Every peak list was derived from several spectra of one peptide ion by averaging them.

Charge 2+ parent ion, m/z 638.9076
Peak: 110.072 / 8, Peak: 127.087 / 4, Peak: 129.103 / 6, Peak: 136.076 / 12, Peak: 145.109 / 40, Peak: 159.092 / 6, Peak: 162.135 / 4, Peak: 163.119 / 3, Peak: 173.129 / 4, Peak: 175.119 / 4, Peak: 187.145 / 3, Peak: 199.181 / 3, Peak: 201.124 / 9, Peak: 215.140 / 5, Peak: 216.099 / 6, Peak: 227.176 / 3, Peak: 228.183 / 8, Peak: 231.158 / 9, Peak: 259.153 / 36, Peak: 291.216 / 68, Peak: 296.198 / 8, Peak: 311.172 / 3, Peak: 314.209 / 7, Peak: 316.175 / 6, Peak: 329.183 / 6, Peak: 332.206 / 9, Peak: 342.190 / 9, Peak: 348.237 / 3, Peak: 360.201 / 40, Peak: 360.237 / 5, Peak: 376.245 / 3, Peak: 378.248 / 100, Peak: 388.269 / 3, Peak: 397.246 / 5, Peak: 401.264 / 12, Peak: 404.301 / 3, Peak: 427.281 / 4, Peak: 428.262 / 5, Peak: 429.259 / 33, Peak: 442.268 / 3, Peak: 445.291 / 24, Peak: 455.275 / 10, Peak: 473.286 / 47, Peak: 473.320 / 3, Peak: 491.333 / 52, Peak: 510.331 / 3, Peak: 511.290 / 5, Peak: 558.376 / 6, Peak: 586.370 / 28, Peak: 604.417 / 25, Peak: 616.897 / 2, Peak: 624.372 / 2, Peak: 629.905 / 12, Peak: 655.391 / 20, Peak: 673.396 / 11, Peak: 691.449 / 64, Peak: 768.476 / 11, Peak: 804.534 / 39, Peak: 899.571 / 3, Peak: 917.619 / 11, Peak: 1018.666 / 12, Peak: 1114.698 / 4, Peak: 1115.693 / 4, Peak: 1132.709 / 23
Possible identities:
#1 (+144.10)-NTLLSLLSK(+144.10): 99%
Calculated monoisotopic mass: 1275.8006 Da
Share of listed intensity explained: 79%
Protein: Aminopeptidase N (M1AAP, O96935)
Position in protein: 899-907
Organism: Plasmodium falciparum
Order not shown by the fragments: none
What each peak is:
y1 291.216
y2 378.248
y3 491.333
y4 604.417
y5 691.449
y6 804.534
y7 917.619
y8 1018.666
b1 259.153
b2 360.201
b3 473.286
b4 586.370
b5 673.396
b7 899.571
y2-18 360.237
y3-18 473.320
b2-18 342.190
b3-18 455.275
b5-18 655.391
b6-18 768.476
a1 231.158
a2 332.206
a3 445.291
a4 558.376
p-18^2 629.905
int(LS-28) 173.129
int(TL-28) 187.145
int(LL-28) 199.181
int(LS) 201.124
int(TL) 215.140
int(LL) 227.176
int(LLS-18) 296.198
int(LLS) 314.209
intact tag 145.109

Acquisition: organism=Plasmodium falciparum. Acquired with HCD fragmentation.